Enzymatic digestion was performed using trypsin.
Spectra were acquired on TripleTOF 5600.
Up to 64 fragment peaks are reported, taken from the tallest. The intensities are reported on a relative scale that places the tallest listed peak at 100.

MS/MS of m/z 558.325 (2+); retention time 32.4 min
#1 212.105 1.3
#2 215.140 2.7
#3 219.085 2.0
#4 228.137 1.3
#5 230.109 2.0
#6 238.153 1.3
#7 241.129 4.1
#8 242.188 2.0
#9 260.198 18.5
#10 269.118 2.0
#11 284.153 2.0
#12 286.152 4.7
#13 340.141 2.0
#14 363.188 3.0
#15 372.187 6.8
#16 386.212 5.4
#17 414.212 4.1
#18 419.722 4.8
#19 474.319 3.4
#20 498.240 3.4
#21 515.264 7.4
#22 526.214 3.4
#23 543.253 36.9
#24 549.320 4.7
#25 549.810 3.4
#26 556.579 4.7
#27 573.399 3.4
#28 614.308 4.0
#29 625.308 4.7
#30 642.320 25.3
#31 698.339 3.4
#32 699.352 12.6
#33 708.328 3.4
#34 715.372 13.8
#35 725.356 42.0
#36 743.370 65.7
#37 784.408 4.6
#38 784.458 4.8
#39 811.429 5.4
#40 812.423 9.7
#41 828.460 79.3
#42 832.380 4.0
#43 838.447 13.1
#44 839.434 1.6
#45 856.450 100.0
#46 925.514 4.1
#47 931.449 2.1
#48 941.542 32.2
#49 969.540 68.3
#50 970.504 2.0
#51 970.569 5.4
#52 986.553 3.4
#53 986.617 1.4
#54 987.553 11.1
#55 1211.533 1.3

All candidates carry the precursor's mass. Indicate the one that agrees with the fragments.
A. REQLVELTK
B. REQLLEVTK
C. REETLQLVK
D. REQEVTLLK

D, that is, REQEVTLLK. Ion types: b and y; matched: 3 for A, 3 for B, 2 for C and 10 for D.

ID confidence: confident
Peak labels: [(260.198, "y2"), (573.399, "y5"), (286.152, "b2"), (414.212, "b3"), (543.253, "b4"), (642.320, "b5"), (743.370, "b6"), (372.187, "b6²⁺"), (856.450, "b7"), (969.540, "b8"), (242.188, "y2-H2O"), (941.542, "y8-H2O"), (725.356, "b6-H2O"), (363.188, "b6-H2O²⁺"), (838.447, "b7-H2O"), (839.434, "b7-NH3"), (419.722, "b7-H2O²⁺"), (386.212, "a3"), (715.372, "a6"), (828.460, "a7"), (549.320, "precursor-H2O²⁺"), (549.810, "precursor-NH3²⁺"), (215.140, "int TL")]